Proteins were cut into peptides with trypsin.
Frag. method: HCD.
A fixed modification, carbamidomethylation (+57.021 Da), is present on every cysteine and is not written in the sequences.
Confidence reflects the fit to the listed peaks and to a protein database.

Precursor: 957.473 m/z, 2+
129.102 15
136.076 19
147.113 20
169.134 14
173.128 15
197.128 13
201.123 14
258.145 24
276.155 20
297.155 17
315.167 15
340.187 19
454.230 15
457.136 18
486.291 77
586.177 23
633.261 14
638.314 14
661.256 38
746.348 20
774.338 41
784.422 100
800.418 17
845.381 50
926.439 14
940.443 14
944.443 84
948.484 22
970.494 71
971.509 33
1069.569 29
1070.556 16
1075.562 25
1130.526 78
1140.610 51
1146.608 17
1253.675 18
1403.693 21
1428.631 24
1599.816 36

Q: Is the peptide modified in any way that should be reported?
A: No modifications to list.

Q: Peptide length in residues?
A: It contains 17 residues.

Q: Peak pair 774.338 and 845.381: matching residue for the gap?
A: The residue mass of alanine (A) is 71.037, which matches the gap of 71.043.

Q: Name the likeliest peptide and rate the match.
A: YSTGDHLAVWPSNPLEK
How sure: secure

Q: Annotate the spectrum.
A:
129.102 → y1-H2O
136.076 → Y immonium
147.113 → y1
258.145 → y2-H2O
276.155 → y2
340.187 → int PLE
454.230 → int NPLE
486.291 → y4
633.261 → a6
638.314 → int PSNPLE
661.256 → b6
746.348 → a7
774.338 → b7
784.422 → y7
845.381 → b8
926.439 → b9-H2O
944.443 → b9
948.484 → prec-H2O 2+
970.494 → y8
1069.569 → y9
1130.526 → b10
1140.610 → y10
1253.675 → y11
1428.631 → b13

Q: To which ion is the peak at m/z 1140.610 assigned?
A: The peak at m/z 1140.610 is y10: the last 10 residues (AVWPSNPLEK), charge 1+.